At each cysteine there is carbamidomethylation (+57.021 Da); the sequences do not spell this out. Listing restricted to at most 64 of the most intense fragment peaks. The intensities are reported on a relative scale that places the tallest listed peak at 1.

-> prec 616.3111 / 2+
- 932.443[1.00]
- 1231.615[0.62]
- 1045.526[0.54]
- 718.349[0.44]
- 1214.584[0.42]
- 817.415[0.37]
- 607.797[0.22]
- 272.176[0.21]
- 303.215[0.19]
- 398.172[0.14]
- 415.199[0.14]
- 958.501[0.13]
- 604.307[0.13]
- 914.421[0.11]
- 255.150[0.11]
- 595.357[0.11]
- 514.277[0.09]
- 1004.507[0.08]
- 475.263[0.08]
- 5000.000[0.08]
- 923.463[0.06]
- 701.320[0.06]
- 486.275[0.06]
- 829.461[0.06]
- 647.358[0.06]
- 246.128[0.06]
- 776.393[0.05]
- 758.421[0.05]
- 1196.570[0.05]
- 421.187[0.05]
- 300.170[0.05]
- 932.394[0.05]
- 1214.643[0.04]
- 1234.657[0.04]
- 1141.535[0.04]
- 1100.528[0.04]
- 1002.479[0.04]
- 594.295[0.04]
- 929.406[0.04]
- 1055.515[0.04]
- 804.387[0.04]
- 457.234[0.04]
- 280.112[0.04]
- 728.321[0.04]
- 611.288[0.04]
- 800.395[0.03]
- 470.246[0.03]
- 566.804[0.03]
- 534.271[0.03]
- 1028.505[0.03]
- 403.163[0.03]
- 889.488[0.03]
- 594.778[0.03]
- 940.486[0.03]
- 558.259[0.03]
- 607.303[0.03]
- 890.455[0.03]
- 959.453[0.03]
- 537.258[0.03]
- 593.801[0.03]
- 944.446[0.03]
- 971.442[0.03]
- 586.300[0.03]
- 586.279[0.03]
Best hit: WLDRGEGDKR
Match probability: 0.90
Not ruled out: WLDGREGDKR, probability 0.05
Two adjacent residues could be the other way round.
Mods: none; Formula: C52H82N18O17; Calculated monoisotopic mass: 1230.6105 Da; Mass error: -2.3 ppm; Backbone bonds with an ion: 6 of 9; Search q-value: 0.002; Residues the ladder does not order: R4-G5, G7-D8, K9-R10
Explained peaks (top candidate): a2 272.176 | b2 300.170 | y2 303.215 | b3 415.199 | y4 475.263 | y9-18^2 514.277 | y5-18 586.300 | y5 604.307 | precursor-18^2 607.303 | precursor-17^2 607.797 | b5-17 611.288 | y7-17 800.395 | y7 817.415 | b8 929.406 | y8 932.443 | y9-17 1028.505 | y9 1045.526 | precursor 1231.615

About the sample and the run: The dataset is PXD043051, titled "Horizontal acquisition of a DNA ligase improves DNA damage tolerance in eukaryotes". The origin of the sample is Adineta vaga. Sample conditions: material: whole animal soluble protein extract. The digestion used trypsin. Spectra from timsTOF Pro.